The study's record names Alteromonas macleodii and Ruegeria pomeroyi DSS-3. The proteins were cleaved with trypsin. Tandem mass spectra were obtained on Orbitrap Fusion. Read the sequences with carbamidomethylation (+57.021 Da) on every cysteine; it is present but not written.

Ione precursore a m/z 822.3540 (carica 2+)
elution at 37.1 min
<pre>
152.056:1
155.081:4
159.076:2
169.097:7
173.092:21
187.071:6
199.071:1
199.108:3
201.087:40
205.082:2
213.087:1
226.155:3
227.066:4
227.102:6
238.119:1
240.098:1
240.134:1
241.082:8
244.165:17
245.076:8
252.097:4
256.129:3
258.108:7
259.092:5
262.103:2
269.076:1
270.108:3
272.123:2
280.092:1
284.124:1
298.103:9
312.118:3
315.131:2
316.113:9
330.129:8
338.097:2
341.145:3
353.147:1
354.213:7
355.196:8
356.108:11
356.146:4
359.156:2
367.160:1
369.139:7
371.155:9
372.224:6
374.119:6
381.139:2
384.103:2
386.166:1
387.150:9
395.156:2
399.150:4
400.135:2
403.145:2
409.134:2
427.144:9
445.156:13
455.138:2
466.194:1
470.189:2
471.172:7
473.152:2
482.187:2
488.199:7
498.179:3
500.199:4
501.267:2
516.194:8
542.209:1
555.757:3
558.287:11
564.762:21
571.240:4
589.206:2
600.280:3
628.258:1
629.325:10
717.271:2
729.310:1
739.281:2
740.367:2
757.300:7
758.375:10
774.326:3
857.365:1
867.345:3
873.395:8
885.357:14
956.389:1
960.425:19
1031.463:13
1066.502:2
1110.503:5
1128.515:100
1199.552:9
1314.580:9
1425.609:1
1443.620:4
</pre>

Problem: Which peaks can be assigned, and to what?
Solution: 244.165 -> y2 +PK | 372.224 -> y3 +Q | 501.267 -> y4 +E | 558.287 -> y5 +G | 629.325 -> y6 +A | 873.395 -> y8 +DE | 960.425 -> y9 +S | 1031.463 -> y10 +A | 1128.515 -> y11 +P | 564.762 -> y11++ | 1199.552 -> y12 +A | 600.280 -> y12++ | 1314.580 -> y13 +D | 1443.620 -> y14 +E | 201.087 -> b2 +AE | 330.129 -> b3 +E | 445.156 -> b4 +D | 516.194 -> b5 +A | 226.155 -> y2-H2O | 354.213 -> y3-H2O | 355.196 -> y3-NH3 | 1110.503 -> y11-H2O | 555.757 -> y11-H2O++ | 1425.609 -> y14-H2O | 312.118 -> b3-H2O | 427.144 -> b4-H2O | 498.179 -> b5-H2O | 173.092 -> a2 | 488.199 -> a5 | 159.076 -> internal AS | 169.097 -> internal AP | 187.071 -> internal DA | 227.066 -> internal ED-H2O | 238.119 -> internal PAS-H2O | 240.098 -> internal EQ-H2O | 240.134 -> internal APA | 241.082 -> internal EE-H2O | 245.076 -> internal ED | 256.129 -> internal PAS | 258.108 -> internal EQ | 259.092 -> internal EE | 284.124 -> internal DAP | 298.103 -> internal EDA-H2O | 315.131 -> internal GEQ | 316.113 -> internal EDA | 356.108 -> internal EED-H2O | 371.155 -> internal PASD | 374.119 -> internal EED | 386.166 -> internal AGEQ | 387.150 -> internal EAGE | 403.145 -> internal ASDE | 500.199 -> internal PASDE

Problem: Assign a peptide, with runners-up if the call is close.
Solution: AEEDAPASDEAGEQPK
Chance of being right: 0.99

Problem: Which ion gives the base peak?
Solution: At m/z 1128.515: y11, corresponding to the last 11 residues (PASDEAGEQPK), charge 1+.

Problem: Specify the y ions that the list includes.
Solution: y2, y3, y4, y5, y6, y8, y9, y10, y11, y12, y13 and y14.